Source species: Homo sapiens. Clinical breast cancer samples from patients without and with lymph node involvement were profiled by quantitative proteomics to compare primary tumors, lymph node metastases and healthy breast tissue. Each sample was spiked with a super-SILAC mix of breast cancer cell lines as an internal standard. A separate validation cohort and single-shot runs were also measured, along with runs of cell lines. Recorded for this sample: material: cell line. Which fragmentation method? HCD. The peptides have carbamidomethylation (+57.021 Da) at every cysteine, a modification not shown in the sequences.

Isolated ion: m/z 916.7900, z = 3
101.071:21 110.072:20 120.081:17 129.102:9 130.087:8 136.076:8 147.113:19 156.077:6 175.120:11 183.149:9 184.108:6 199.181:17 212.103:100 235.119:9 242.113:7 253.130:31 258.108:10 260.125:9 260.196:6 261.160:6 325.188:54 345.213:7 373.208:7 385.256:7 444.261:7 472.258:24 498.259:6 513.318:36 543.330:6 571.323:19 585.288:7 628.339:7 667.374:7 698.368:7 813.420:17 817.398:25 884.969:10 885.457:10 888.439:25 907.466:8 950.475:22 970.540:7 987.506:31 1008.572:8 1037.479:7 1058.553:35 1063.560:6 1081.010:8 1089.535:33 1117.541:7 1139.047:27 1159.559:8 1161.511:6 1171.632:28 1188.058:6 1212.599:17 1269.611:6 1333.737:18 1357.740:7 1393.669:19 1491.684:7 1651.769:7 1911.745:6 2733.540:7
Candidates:
* PNIFVGENILEESENLHNADQPLR [very strong, 99%]
PTMs: none
Calculated monoisotopic mass: 2747.3515 Da
Precursor error: -1.2 ppm
Order taken from the database: P1-N2, E7-L10, S13-N15, N18-D20, P22-L23
Fragment ions: 101.071 (immonium Q), 110.072 (immonium H), 120.081 (immonium F), 175.120 (y(1)), 184.108 (a(2)), 212.103 (b(2)), 261.160 (int. IF), 325.188 (b(3)), 385.256 (y(3)), 444.261 (a(4)), 472.258 (b(4)), 513.318 (y(4)), 543.330 (a(5)), 571.323 (b(5)), 628.339 (b(6)), 813.420 (y(7)), 817.398 (y(14)-18(2+)), 950.475 (y(8)), 987.506 (y(17)-18(2+)), 1063.560 (y(9)), 1081.010 (y(19)-17(2+)), 1089.535 (y(19)(2+)), 1139.047 (y(20)(2+)), 1212.599 (y(21)(2+)), 1393.669 (y(12)), 1651.769 (y(14))